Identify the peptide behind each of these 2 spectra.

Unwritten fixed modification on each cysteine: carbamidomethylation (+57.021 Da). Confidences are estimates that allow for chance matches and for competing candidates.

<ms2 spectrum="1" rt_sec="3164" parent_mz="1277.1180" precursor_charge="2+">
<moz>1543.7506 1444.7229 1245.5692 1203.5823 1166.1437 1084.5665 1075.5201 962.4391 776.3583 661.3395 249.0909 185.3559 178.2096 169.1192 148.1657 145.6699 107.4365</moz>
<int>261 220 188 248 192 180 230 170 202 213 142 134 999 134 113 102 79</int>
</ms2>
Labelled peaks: 776.3583 [y7]; 962.4391 [y8 +W]; 1075.5201 [y9 +L]; 1203.5823 [y10 +Q]; 1444.7229 [y12 +QL]; 249.0909 [b2 +TM[Oxidation]]
Assignment: TM[Oxidation]YLEDQIVQLQLWDTAGQER [probable]
Theoretical neutral mass: 2552.2217 Da | Cleavages seen: 6 of 20 | Observed mass: 2552.221 Da

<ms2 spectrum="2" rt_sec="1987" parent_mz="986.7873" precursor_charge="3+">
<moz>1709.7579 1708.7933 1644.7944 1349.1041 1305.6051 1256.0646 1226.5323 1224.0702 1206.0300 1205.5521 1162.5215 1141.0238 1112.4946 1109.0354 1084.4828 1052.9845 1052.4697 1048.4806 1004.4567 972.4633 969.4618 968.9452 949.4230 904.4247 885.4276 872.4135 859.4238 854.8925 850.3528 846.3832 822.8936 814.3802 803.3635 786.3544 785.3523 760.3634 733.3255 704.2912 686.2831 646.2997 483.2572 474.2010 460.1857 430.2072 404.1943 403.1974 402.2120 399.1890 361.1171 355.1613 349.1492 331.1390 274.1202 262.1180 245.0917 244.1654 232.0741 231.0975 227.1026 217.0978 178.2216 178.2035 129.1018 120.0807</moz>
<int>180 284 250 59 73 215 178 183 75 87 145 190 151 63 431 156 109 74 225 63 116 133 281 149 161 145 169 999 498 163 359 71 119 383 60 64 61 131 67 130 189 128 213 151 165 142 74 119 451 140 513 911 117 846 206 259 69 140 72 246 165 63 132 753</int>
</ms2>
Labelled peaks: 244.1654 [y2 +PK]; 404.1943 [y3 +C]; 646.2997 [y5 +QN]; 850.3528 [y7 +GM[Oxidation]]; 949.4230 [y8 +V]; 1112.4946 [y9 +Y]; 1226.5323 [y10 +N]; 1708.7933 [y14]; 854.8925 [y14²⁺]; 904.4247 [y15²⁺ +V]; 968.9452 [y16²⁺ +E]; 1004.4567 [y17²⁺ +A]; 1084.4828 [y18²⁺ +C]; 1141.0238 [y19²⁺ +L]; 1205.5521 [y20²⁺ +E]; 1256.0646 [y21²⁺ +T]; 1305.6051 [y22²⁺ +V]; 1349.1041 [y23²⁺ +S]; 262.1180 [b2 +FN]; 349.1492 [b3 +S]; 129.1018 [y1-H2O]; 786.3544 [y7-CH4SO]; 885.4276 [y8-CH4SO]; 1048.4806 [y9-CH4SO]; 1162.5215 [y10-CH4SO]; 733.3255 [y12-NH3²⁺]; 1644.7944 [y14-CH4SO]; 822.8936 [y14-CH4SO²⁺]; 846.3832 [y14-NH3²⁺]; 972.4633 [y17-CH4SO²⁺]; 1052.4697 [y18-CH4SO²⁺]; 1109.0354 [y19-CH4SO²⁺]; 1224.0702 [y21-CH4SO²⁺]; 245.0917 [b2-NH3]; 331.1390 [b3-H2O]; 430.2072 [b4-H2O]; 227.1026 [internal PE]; 231.0975 [internal TE]; 232.0741 [internal CA]; 274.1202 [internal LC]; 355.1613 [internal PEQ]; 361.1171 [internal CAE]; 460.1857 [internal CAEV]; 474.2010 [internal ELCA]; 483.2572 [internal PEQK]; 760.3634 [internal PEQKNY]; 120.0807 [immonium F]; 969.4618 [y16²⁺ isotope]; 1052.9845 [y18-CH4SO²⁺ isotope]
Assignment: FNSVTELCAEVPEQKNYVGM[Oxidation]QNCPK [confident]
Theoretical neutral mass: 2957.3358 Da | Cleavages seen: 17 of 24 | Observed mass: 2957.340 Da

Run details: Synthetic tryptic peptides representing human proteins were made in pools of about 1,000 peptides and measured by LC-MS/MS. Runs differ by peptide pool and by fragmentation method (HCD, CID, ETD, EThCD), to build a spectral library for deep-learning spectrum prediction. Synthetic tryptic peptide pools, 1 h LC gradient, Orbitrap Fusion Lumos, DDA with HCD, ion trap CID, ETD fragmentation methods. The spectra were recorded with HCD fragmentation. No biological sample was used; the peptides were synthesised.